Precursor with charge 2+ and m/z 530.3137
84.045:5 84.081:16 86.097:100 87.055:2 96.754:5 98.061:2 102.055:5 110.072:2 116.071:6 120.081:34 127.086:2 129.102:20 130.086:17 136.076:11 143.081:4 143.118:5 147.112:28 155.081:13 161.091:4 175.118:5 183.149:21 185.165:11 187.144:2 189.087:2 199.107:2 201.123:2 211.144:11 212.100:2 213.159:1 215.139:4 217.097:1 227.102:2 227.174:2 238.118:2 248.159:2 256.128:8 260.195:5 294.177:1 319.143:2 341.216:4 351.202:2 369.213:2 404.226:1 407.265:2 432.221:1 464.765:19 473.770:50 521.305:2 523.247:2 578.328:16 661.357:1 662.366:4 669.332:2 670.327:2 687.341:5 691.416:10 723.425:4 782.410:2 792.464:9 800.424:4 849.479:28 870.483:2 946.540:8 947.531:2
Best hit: LPGTLGNFIK [firm, 99%]
PTMs: none
Calculated mass: 1058.6124 Da
Mass error: +0.4 ppm
Cleavages seen: 9 of 9
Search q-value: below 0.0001
Marked peaks: 84.08 = K-NH3 immonium | 86.10 = L/I immonium | 87.06 = N immonium | 120.08 = F immonium | 127.09 = int. PG-CO | 129.10 = y1-H2O+ | 130.09 = y1-NH3+ | 147.11 = y1+ | 155.08 = int. PG | 183.15 = a2+ | 187.14 = int. TL-CO | 211.14 = b2+ | 215.14 = int. TL | 238.12 = int. PGT-H2O | 256.13 = int. PGT | 260.20 = y2+ | 341.22 = a4+ | 351.20 = b4-H2O+ | 369.21 = b4+ | 407.27 = y3+ | 432.22 = int. LGNF | 464.77 = y9-H2O++ | 473.77 = y9++ | 521.31 = y4+ | 578.33 = y5+ | 691.42 = y6+ | 782.41 = b8-H2O+ | 792.46 = y7+ | 800.42 = b8+ | 849.48 = y8+ | 946.54 = y9+

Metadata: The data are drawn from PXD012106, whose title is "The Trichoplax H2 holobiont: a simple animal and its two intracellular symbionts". Biological source: Trichoplax sp. H2. Sample conditions: material: whole animals. Proteins were proteolysed with trypsin. Which instrument and fragmentation? Q Exactive and HCD.